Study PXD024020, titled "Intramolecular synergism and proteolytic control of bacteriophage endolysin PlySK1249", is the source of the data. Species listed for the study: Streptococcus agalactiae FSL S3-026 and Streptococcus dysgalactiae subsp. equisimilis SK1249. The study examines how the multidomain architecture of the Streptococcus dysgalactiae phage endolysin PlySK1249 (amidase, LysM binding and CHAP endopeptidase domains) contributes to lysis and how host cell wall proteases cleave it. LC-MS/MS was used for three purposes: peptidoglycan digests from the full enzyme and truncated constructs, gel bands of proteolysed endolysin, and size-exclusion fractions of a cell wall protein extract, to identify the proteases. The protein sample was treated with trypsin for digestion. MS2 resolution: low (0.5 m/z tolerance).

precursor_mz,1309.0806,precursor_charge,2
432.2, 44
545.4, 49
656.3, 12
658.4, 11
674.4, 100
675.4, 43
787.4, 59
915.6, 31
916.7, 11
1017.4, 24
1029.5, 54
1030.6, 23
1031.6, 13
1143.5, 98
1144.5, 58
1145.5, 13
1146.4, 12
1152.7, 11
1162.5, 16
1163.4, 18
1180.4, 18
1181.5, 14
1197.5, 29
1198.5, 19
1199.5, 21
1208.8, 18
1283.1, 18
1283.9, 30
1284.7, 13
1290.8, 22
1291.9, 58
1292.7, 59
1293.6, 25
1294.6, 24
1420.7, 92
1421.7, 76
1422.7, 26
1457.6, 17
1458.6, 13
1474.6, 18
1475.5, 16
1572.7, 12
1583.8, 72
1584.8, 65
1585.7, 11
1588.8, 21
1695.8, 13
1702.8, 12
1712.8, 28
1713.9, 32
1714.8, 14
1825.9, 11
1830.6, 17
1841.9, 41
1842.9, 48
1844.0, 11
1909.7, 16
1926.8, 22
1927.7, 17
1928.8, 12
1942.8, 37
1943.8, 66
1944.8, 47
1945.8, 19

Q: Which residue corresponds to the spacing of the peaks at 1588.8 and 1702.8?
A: The distance between the peaks is 114.0, which fits the residue mass of asparagine (N), 114.0.

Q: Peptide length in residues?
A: Number of residues: 21.

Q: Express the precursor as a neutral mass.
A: With 1.00728 as the proton mass, (m/z − 1.00728) × 2 = 2616.147 Da.

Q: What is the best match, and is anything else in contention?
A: SNNMDLTEEYNYNNQIELQER 99%

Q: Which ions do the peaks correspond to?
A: 674.4 -> y5 | 1143.5 -> y9 | 1420.7 -> y11 | 1421.7 -> y11 isotope | 1583.8 -> y12 | 1943.8 -> b16 | 1584.8 -> y12 isotope | 787.4 -> y6 | 1144.5 -> y9 isotope | 1029.5 -> y8 | 545.4 -> y4 | 1842.9 -> y14 isotope | 1944.8 -> b16 isotope | 432.2 -> y3 | 1841.9 -> y14 | 1942.8 -> y15 | 1713.9 -> y13 isotope | 915.6 -> y7 | 1197.5 -> b10 | 1712.8 -> y13 | 1017.4 -> b9-NH3 | 1030.6 -> y8 isotope | 1926.8 -> b16-NH3 | 1588.8 -> b13 | 1198.5 -> b10 isotope | 1474.6 -> b12 | 1208.8 -> y19²⁺ | 1180.4 -> b10-NH3 | 1457.6 -> b12-NH3 | 1830.6 -> b15 | 1927.7 -> b16-NH3 isotope | 1475.5 -> b12 isotope | 1181.5 -> b10-NH3 isotope | 1458.6 -> b12-NH3 isotope | 1695.8 -> y13-NH3 | 1702.8 -> b14 | 656.3 -> y5-H2O | 916.7 -> y7 isotope | 658.4 -> b6-NH3

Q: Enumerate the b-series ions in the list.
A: b10, b12, b13, b14, b15 and b16.

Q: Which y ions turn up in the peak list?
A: y3, y4, y5, y6, y7, y8, y9, y11, y12, y13, y14, y15 and y19.

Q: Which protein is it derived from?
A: Uncharacterized protein (NCTC9828_02205, A0AB74H7F6, Streptococcus agalactiae), residues 48 to 68; it is shared, with other genes numbering 5.